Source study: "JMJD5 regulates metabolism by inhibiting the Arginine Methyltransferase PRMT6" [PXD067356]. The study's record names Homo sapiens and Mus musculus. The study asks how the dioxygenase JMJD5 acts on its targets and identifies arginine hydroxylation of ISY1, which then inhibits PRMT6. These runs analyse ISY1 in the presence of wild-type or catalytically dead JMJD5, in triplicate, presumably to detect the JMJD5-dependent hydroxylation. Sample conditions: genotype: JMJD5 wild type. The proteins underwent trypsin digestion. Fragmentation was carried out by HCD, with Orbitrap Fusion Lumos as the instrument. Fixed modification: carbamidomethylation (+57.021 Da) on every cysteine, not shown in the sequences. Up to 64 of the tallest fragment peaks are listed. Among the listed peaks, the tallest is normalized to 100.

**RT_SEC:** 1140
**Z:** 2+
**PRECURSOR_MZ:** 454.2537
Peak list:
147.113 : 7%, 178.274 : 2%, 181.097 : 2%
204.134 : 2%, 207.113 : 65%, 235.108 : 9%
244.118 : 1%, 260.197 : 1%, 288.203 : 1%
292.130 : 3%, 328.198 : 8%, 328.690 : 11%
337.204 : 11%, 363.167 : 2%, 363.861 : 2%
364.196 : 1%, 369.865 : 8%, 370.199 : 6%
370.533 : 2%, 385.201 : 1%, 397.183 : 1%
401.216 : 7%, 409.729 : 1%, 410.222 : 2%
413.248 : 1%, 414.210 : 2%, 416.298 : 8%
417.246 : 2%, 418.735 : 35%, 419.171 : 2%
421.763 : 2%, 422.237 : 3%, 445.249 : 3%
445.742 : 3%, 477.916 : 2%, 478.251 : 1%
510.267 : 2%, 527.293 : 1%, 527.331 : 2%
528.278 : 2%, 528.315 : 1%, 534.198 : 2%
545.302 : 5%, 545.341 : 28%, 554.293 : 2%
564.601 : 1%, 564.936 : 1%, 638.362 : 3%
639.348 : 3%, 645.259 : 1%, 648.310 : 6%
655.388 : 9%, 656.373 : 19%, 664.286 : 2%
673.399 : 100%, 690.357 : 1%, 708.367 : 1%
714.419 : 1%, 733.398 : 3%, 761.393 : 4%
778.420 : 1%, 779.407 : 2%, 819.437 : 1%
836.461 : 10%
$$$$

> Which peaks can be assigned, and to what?
* 147.113 = y1
* 207.113 = a2
* 235.108 = b2
* 260.197 = y2
* 292.130 = YQ internal
* 328.198 = y5-H2O 2+
* 328.690 = y5-NH3 2+
* 337.204 = y5 2+
* 363.167 = b3
* 409.729 = y6-H2O 2+
* 410.222 = y6-NH3 2+
* 414.210 = QER internal
* 416.298 = y3
* 418.735 = y6 2+
* 445.249 = p-H2O 2+
* 445.742 = p-NH3 2+
* 527.293 = QERL internal
* 527.331 = y4-H2O
* 528.315 = y4-NH3
* 545.341 = y4
* 648.310 = b5
* 655.388 = y5-H2O
* 656.373 = y5-NH3
* 673.399 = y5
* 733.398 = a6
* 761.393 = b6
* 819.437 = y6-NH3
* 836.461 = y6

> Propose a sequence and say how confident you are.
AYQERLK, probability 0.99

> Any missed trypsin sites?
Missed cleavages: 1; C-terminal to R5.